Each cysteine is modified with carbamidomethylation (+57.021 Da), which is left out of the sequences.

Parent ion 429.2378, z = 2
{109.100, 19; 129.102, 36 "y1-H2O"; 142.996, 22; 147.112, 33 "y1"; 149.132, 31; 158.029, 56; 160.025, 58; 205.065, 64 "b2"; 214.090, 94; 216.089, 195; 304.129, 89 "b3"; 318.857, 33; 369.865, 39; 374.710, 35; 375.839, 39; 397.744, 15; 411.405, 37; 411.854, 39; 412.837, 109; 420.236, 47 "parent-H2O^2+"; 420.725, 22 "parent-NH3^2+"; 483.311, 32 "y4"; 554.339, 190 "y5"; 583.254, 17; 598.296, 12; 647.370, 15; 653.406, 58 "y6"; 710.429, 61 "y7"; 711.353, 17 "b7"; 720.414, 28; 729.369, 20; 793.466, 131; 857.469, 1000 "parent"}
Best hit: M(ox)GVAAHKK
Reliability: firm
Elemental formula: C36H64N12O10S
Monoisotopic mass: 856.4589 Da
Precursor mass error: +2.5 ppm
Explained intensity: 61%
Backbone bonds with an ion: 5 of 7
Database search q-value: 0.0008
Species: Homo sapiens
Observed mass: 856.461 Da
Stretches of unproven order: A5-K7

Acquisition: The study covers Homo sapiens and Trypanosoma cruzi cruzi. Enzyme used for proteolysis: trypsin. The instrument used was TripleTOF 6600.